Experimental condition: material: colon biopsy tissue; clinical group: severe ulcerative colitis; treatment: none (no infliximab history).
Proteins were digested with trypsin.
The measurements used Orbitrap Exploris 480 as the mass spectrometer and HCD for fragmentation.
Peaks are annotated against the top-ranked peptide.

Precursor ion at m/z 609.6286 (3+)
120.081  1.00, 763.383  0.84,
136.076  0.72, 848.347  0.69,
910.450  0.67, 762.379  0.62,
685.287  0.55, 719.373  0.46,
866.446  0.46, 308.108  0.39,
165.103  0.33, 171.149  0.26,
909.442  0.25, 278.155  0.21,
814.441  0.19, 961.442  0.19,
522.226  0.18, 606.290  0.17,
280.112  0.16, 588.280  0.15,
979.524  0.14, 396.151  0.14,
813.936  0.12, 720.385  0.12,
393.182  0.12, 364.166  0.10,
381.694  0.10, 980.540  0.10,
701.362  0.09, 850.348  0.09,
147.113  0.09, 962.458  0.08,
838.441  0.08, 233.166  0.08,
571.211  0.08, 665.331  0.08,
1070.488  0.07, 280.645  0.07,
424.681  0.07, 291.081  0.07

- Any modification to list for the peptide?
  None to report.

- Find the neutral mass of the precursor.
  The neutral mass is 1825.864 Da, from (m/z − 1.00728) × 3.

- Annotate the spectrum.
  [(147.11, "y1 +K"), (278.16, "y2 +M"), (393.18, "y3 +D"), (522.23, "y4 +E"), (685.29, "y5 +Y"), (848.35, "y6 +Y"), (424.68, "y6++"), (961.44, "y7 +L"), (396.15, "b3 +EEH"), (606.29, "b5 +PI"), (719.37, "b6 +L"), (866.45, "b7 +F"), (979.52, "b8 +L"), (588.28, "b5-H2O"), (701.36, "b6-H2O"), (364.17, "internal-EHP"), (120.08, "F immonium"), (136.08, "Y immonium")]

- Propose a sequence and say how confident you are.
  EEHPILFLYYEDMK
ID confidence: very high, 99%
Alternative assignments: n/a

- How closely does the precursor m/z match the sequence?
  theoretical_mz=609.6272; error=+2.3 ppm.

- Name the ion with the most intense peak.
  The peak at m/z 120.081 comes from F immonium, that is, the immonium ion of phenylalanine.

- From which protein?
  Sulfotransferase 1B1 (SULT1B1, O43704), residues 185 to 198.